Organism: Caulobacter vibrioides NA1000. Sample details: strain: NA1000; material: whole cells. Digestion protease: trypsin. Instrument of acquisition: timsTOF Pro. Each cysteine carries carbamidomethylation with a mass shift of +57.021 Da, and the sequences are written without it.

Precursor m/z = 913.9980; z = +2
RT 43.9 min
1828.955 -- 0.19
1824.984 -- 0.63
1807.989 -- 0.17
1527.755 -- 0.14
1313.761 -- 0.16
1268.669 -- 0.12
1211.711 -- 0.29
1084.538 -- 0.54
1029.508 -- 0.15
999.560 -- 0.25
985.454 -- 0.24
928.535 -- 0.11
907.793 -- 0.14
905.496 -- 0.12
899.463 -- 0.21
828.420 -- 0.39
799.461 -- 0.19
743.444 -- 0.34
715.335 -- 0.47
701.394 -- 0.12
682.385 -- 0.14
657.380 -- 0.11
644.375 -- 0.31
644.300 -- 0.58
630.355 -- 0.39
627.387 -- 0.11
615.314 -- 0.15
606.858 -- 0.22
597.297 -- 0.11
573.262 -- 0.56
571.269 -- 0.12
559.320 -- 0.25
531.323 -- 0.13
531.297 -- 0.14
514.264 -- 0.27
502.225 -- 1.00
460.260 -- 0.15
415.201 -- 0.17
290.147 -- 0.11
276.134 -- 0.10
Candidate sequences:
* VAFQLALGQALAAAPDDR (confidence 99%)
Formula: C81H131N23O25
Calculated monoisotopic mass: 1825.9686 Da
Error: +7.0 ppm
Matched intensity: 55%
Backbone bonds with an ion: 11 of 17
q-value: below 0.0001
Organism: Caulobacter vibrioides
Order taken from the database: V1-L5, P15-D16, D17-R18
Fragment ions: 502.225 [y4], 644.300 [y6], 573.262 [y5], 1084.538 [y11], 715.335 [y7], 828.420 [y8], 630.355 [b6], 743.444 [b7], 514.264 [y10²⁺], 999.560 [b10], 559.320 [b5], 899.463 [y9], 1268.669 [y13], 290.147 [y2], 276.134 [int. FQ]